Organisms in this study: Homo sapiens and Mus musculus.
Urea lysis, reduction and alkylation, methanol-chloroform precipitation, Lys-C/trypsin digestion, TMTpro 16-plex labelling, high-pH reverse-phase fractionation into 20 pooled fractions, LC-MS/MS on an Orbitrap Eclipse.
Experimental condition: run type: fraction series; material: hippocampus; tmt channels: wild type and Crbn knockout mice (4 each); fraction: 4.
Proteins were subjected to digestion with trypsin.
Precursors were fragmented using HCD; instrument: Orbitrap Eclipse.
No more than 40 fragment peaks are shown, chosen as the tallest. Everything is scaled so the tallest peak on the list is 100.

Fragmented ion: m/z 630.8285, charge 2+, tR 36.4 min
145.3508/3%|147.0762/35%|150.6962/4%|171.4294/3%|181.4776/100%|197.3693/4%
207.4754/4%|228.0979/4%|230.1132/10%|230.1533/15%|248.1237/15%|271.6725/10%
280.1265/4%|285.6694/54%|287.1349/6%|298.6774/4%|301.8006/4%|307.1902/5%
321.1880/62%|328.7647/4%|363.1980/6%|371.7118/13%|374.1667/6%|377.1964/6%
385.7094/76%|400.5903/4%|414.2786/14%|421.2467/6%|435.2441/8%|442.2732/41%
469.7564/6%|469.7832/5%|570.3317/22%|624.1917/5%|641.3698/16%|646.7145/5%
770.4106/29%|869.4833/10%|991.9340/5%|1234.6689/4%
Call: [TMTpro]-HQAEVSGTQ
Certainty: secure
Modifications: a TMTpro tag on the N-terminus | Chemical formula: C46[13C]7H86N14[15N]2O19 | Precursor mass error: -0.5 ppm | Intensity explained: 47% | Bond coverage: 7 of 8 | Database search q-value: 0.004 | Taxon: Mus musculus | Measured neutral mass: 1259.642 Da | Specificity: one end was not made by the enzyme | Residues whose order the peaks leave open: S6-G7
Identified fragments:
y1 147.0762
y2-H2O 230.1132
y2 248.1237
y3-H2O 287.1349
y4-H2O 374.1667
b4-NH3^2 377.1964
b4^2 385.7094
a1 414.2786
b5^2 435.2441
b1 442.2732
b6-H2O^2 469.7564
b2 570.3317
b3 641.3698
b4 770.4106
b5 869.4833